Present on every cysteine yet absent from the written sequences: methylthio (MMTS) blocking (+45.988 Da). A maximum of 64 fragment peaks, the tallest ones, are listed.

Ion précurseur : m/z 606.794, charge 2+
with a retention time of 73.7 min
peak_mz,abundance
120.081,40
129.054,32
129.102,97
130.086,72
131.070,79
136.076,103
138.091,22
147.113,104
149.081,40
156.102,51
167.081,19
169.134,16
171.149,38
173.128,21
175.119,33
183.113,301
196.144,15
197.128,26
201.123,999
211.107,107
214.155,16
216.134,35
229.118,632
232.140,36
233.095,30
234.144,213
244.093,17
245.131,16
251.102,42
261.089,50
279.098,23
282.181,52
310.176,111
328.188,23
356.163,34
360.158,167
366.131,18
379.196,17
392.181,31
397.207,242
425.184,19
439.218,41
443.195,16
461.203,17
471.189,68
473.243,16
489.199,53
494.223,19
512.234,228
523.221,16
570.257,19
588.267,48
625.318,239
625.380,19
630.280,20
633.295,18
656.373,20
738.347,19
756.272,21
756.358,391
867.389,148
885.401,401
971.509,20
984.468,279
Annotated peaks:
y1	147.11
y2	234.14
y3	397.21
y4	512.23
y5	625.32
y6	756.36
y7	885.40
y8	984.47
b2	229.12
b3	328.19
b5	588.27
y1-H2O	129.10
y1-NH3	130.09
y2-H2O	216.13
y3-H2O	379.20
y4-H2O	494.22
y6-H2O	738.35
y7-H2O	867.39
b2-H2O	211.11
b3-H2O	310.18
b4-H2O	439.22
b5-H2O	570.26
a2	201.12
internal EM-CO	233.10
internal ML	245.13
internal YS	251.10
internal EM	261.09
internal DY	279.10
internal VEM	360.16
internal DYS	366.13
internal LDY	392.18
internal VEML	473.24
internal EMLD	489.20
internal MLDY	523.22
Imm-Y	136.08
Candidates: {"EVVEMLDYSK": "99%"}
Calculated mass: 1211.5744 Da
Share of listed intensity explained: 82%
Source protein: Protein kinase domain-containing protein (Mp_1g19400, A0AAF6ARW1)
Protein positions: 1028-1037
Organism: Marchantia polymorpha
Observed mass: 1211.573 Da

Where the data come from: Sample: Marchantia polymorpha. Proteins were digested with trypsin. Fragmentation by HCD; spectra measured on Orbitrap Exploris 480.